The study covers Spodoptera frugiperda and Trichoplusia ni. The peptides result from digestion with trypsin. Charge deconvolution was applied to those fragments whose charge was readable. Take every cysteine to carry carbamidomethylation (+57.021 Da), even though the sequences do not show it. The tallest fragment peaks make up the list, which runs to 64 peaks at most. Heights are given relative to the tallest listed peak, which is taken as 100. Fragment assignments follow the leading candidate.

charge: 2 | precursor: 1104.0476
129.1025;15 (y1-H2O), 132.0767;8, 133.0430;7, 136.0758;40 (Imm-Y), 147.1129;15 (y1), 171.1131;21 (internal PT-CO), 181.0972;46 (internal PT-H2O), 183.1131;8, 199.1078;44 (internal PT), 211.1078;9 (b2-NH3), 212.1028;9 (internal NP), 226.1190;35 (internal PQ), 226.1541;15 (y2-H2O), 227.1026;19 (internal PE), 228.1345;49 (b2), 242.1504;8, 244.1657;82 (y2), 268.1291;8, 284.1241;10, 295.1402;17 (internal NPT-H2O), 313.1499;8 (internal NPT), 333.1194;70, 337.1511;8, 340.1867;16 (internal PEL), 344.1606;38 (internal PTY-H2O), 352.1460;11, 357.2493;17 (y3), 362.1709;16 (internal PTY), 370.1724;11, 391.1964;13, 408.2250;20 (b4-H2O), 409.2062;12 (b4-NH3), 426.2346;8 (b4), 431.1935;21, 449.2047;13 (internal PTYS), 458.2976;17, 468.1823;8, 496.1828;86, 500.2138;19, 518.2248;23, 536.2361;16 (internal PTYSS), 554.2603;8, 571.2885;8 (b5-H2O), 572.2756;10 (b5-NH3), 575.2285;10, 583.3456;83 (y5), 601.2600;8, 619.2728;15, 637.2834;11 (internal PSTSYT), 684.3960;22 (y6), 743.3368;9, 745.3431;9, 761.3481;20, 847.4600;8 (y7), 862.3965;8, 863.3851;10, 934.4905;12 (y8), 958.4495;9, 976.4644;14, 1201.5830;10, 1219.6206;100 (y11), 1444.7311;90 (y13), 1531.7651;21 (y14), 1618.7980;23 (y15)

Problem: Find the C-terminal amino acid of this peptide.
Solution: Lysine (K).

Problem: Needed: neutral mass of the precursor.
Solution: 2206.081 Da = 2 × (m/z − 1.00728).

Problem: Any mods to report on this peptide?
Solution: The answer is no.

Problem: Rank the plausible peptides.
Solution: LNPTYSSPQPSTSYTPELPK (99%)

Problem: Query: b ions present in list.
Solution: b2 and b4.

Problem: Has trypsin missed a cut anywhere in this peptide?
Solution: None.